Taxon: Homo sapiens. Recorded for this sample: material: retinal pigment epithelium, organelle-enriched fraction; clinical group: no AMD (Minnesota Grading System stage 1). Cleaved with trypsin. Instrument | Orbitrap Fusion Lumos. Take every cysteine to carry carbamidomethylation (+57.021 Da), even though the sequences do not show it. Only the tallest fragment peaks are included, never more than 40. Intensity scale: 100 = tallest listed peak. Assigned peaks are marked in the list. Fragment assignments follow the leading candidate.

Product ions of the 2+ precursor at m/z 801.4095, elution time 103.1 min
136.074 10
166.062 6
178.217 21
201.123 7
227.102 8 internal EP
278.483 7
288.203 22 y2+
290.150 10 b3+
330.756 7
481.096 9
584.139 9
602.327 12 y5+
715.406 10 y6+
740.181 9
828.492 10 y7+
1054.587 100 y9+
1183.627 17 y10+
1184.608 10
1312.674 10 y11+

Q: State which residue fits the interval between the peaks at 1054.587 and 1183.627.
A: A gap of 129.040 fits glutamate (E), residue mass 129.043.

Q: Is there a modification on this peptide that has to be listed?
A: No, nothing to report.

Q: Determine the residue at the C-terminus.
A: Arginine [R].

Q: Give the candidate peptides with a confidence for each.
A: AAFEEPELLAQDIR, probability 99%

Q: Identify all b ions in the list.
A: b3.

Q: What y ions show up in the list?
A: y2, y5, y6, y7, y9, y10 and y11.

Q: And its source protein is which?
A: Epoxide hydrolase 1 (EPHX1, P07099), residues 433 to 446.